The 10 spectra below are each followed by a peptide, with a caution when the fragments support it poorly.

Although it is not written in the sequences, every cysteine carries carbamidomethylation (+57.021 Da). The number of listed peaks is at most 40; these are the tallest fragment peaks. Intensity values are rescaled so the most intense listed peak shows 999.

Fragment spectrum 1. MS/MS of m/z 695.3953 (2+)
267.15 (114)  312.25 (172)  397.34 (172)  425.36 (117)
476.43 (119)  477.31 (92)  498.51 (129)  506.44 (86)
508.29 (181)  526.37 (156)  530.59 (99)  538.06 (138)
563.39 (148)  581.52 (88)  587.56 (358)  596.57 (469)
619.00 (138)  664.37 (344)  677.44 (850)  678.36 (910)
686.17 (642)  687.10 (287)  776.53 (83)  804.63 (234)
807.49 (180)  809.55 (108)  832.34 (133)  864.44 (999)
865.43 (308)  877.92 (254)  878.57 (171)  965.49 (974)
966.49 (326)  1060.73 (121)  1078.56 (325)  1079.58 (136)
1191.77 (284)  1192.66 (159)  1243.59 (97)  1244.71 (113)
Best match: VVLLTGE(me)TSTDLK
Chance of being right: 85%
Runners-up: something else, probability 15%
Calculated monoisotopic mass: 1388.7763 Da | Source protein: U5 small nuclear ribonucleoprotein 200 kDa helicase (SNRNP200, O75643) | Protein positions: 1405-1417 | Organism: Homo sapiens | Neutral mass: 1388.776 Da
Peak annotations:
b3	312.25
a4	397.34
b4	425.36
y4	476.43
b5-H2O	508.29
b5	526.37
y5	563.39
y11^2	596.57
y6	664.37
prec-H2O^2	686.17
y7	807.49
b8-H2O	809.55
y8	864.44
y8 iso1	865.43
y9	965.49
y9 iso1	966.49
y10	1078.56
y10 iso1	1079.58
y11	1191.77
y11 iso1	1192.66
b12	1243.59

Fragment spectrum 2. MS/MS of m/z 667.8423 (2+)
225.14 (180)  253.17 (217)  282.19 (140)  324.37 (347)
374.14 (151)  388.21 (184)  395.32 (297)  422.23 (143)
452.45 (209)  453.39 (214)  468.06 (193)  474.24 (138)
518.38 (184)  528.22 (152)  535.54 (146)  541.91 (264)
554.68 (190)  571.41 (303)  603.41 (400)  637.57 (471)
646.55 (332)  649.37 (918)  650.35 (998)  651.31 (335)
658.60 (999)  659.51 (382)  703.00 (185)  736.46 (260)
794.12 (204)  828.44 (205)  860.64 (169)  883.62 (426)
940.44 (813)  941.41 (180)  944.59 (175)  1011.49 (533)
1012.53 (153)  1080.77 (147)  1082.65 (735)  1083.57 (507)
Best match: (+26)-LLAAGFDNSCIK
Chance of being right: 75%
Runners-up: something else, probability 25%
Neutral mass: 1333.670 Da
Peak annotations:
a2	225.14
b2	253.17
b3	324.37
b4	395.32
b5	452.45
y10^2	541.91
prec-H2O^2	658.60
y6	736.46
b8	828.44
y7	883.62
y8	940.44
y8 iso1	941.41
y9	1011.49
y9 iso1	1012.53
y10	1082.65
y10 iso1	1083.57

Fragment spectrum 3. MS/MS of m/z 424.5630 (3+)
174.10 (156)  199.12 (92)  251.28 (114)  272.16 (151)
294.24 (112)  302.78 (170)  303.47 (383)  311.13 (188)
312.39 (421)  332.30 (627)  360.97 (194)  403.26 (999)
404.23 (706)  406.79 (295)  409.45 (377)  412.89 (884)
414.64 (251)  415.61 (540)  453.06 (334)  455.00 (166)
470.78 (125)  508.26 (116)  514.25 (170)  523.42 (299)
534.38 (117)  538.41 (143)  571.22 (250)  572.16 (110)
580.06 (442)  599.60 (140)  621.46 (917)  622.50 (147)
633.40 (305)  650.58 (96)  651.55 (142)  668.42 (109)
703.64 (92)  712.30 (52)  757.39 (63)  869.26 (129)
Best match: IIHTSVW(diox)AGQK
Chance of being right: 90%
Calculated monoisotopic mass: 1270.6670 Da | Source protein: Pre-mRNA-processing-splicing factor 8 (PRPF8, Q6P2Q9) | Protein positions: 1821-1831 | Organism: Homo sapiens | Neutral mass: 1270.667 Da
Peak annotations:
a2	199.12
y5^2	311.13
y3	332.30
y6^2	360.97
y4	403.26
y8^2	455.00
b8^2	470.78
y9^2	523.42
b5-H2O	534.38
y10^2	580.06
y5	621.46
y5 iso1	622.50
b6	651.55

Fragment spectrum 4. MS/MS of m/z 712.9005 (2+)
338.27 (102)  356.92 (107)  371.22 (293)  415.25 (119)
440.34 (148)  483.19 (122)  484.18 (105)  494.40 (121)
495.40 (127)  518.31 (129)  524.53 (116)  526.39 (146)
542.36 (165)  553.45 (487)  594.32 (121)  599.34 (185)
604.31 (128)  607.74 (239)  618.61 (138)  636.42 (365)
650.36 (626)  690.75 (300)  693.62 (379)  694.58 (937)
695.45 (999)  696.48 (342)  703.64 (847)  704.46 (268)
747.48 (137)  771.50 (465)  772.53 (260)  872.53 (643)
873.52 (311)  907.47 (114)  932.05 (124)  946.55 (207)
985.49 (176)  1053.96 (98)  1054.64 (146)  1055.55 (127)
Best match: (+26)-LATQLTGPVM(ox)PVR
Chance of being right: 85%
Runners-up: something else, probability 15%
Calculated monoisotopic mass: 1423.7857 Da | Source protein: Large ribosomal subunit protein eL13 (RPL13, P26373) | Protein positions: 146-158 | Organism: Homo sapiens | Neutral mass: 1423.786 Da
Peak annotations:
y3	371.22
b4	440.34
y4	518.31
b5	553.45
b6-H2O	636.42
prec-H2O^2	703.64
y7	771.50
y7 iso1	772.53
y8	872.53
y8 iso1	873.52
b9	907.47
y9	985.49
b10	1054.64

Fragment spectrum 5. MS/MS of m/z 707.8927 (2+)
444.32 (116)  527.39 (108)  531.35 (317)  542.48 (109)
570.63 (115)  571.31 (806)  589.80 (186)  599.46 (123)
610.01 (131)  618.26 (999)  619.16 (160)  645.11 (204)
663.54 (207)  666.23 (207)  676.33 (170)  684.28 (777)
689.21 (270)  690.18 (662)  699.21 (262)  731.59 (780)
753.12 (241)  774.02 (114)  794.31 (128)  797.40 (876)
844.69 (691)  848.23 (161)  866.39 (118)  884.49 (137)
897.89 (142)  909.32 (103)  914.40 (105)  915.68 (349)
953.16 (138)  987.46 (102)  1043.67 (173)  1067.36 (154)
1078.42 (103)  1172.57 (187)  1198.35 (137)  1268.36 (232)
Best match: (+26)-TDEQALLSSILAK
Chance of being right: 80%
Runners-up: something else, probability 20%
Neutral mass: 1413.771 Da
Peak annotations:
y4	444.32
y5	531.35
b5	571.31
y6	618.26
y6 iso1	619.16
b6-H2O	666.23
b6	684.28
prec-H2O^2	699.21
y7	731.59
b7	797.40
y8	844.69
b8-H2O	866.39
b8	884.49
y9	915.68
y10	1043.67
y11	1172.57

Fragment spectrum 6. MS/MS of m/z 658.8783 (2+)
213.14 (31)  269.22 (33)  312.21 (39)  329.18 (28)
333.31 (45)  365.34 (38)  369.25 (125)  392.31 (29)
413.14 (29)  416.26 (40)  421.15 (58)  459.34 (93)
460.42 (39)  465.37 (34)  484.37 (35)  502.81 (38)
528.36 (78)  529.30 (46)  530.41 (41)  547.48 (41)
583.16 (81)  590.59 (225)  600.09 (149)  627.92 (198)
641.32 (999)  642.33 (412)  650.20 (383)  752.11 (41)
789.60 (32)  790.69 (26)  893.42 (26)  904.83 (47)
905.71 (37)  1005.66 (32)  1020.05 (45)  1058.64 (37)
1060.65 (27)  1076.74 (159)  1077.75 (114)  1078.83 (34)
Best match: (+26)-TLATDILM(ox)GVLK
Chance of being right: 90%
Calculated monoisotopic mass: 1315.7421 Da | Source protein: ATP-dependent RNA helicase DHX15 (DHX15, O43143) | Protein positions: 266-277 | Organism: Homo sapiens | Neutral mass: 1315.742 Da
Peak annotations:
a2	213.14
b3	312.21
b4	413.14
y4	416.26
b5	528.36
b6	641.32
b6 iso1	642.33
prec-H2O^2	650.20
y7	789.60
y9	1005.66
y10-H2O	1058.64
y10	1076.74
y10 iso1	1077.75

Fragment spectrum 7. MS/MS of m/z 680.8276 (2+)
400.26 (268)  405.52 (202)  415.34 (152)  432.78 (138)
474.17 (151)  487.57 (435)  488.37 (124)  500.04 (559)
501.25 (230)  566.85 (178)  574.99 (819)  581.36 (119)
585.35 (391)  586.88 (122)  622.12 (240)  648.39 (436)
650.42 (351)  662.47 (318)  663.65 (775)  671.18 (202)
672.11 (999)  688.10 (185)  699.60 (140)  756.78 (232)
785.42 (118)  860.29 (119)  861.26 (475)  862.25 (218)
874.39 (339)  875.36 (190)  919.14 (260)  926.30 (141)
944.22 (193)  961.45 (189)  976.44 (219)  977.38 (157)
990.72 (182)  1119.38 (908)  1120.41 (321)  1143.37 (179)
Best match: LQE(me)DPNYSPQR
Chance of being right: 80%
Runners-up: LQED(me)PNYSPQR, probability 5%
The fragments leave the site open.
Source protein: Large proline-rich protein BAG6 (BAG6, P46379) | Protein positions: 1110-1120 | Organism: Homo sapiens | Neutral mass: 1359.641 Da
Peak annotations, taking the likeliest candidate:
y3	400.26
b4	500.04
y5	650.42
prec-H2O^2	672.11
y7	861.26
y7 iso1	862.25
b7	874.39
b7 iso1	875.36
b8	961.45
y8	976.44
y8 iso1	977.38
y9	1119.38
y9 iso1	1120.41

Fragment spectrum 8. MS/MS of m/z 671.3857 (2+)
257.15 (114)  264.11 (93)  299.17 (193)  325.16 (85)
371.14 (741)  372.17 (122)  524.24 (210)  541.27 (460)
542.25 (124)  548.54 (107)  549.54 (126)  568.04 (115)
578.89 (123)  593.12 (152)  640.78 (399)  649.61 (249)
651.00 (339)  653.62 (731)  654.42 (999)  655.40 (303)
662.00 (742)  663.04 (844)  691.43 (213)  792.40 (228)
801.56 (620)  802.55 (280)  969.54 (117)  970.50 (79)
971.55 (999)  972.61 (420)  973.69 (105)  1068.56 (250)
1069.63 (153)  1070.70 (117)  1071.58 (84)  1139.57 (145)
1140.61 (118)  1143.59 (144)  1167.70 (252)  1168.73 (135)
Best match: (ac)-RGDGLFLPAVVR
Chance of being right: 85%
Runners-up: something else, probability 15%
Calculated monoisotopic mass: 1340.7565 Da | Source protein: Protein capicua homolog (CIC, Q96RK0) | Protein positions: 211-222 | Organism: Homo sapiens | Neutral mass: 1340.757 Da
Peak annotations:
y2-NH3	257.15
b3	371.14
b3 iso1	372.17
b5-NH3	524.24
b5 or y5	541.27
y6	654.42
y6 iso1	655.40
prec-H2O^2	662.00
y7	801.56
y7 iso1	802.55
b9	969.54
b9 iso1	970.50
y9	971.55
y9 iso1	972.61
b10	1068.56
y11	1143.59
b11	1167.70
b11 iso1	1168.73

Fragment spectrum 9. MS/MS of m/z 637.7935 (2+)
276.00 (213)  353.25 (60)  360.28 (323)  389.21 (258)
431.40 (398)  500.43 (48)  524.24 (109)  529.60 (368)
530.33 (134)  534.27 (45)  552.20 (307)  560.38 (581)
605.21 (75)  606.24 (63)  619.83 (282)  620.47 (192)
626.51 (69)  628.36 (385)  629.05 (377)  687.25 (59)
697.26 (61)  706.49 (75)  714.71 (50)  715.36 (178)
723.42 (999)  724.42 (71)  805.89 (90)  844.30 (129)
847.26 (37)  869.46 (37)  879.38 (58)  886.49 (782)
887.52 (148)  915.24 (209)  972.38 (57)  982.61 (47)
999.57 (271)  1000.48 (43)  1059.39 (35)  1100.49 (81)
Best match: GW(diox)LYYEAGQR
Chance of being right: 90%
Calculated monoisotopic mass: 1273.5728 Da | Source protein: Plectin (PLEC, Q15149) | Protein positions: 4514-4523 | Organism: Homo sapiens | Neutral mass: 1273.572 Da
Peak annotations:
b2	276.00
y6-H2O^2	353.25
y3	360.28
b3	389.21
y4	431.40
y8^2	500.43
a4	524.24
b4-H2O	534.27
b4	552.20
y5	560.38
prec-H2O^2	628.36
b5-H2O	697.26
y6-NH3	706.49
b5	715.36
y6	723.42
y6 iso1	724.42
b6	844.30
y7-NH3	869.46
y7	886.49
y7 iso1	887.52
b8	972.38
y8-NH3	982.61
y8	999.57
y8 iso1	1000.48
b9	1100.49

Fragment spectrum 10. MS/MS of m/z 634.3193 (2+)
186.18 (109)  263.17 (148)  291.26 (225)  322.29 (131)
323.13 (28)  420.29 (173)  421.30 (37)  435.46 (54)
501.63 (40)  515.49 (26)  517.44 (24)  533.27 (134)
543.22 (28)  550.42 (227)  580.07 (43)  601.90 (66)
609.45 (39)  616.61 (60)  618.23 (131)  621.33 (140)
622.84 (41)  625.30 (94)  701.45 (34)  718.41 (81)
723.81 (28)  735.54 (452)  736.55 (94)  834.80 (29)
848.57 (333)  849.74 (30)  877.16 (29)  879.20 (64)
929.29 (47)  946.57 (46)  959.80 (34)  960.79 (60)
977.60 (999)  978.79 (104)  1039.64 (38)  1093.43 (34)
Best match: FE(me)ELNADLFR
Chance of being right: 90%
Calculated monoisotopic mass: 1266.6245 Da | Neutral mass: 1266.624 Da
Peak annotations:
a2	263.17
b2	291.26
y2	322.29
b3	420.29
b3 iso1	421.30
y3	435.46
b4-H2O	515.49
b4	533.27
y4	550.42
y5	621.33
prec-H2O^2	625.30
b6-NH3	701.45
b6	718.41
y6	735.54
y6 iso1	736.55
y7	848.57
y7 iso1	849.74
b8	946.57
y8	977.60
y8 iso1	978.79

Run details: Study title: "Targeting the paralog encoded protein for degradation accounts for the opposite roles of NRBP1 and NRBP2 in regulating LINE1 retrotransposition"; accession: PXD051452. Material from Homo sapiens was analysed. Proteins were subjected to digestion with trypsin. Low-resolution MS/MS; allow 0.5 m/z on fragment masses.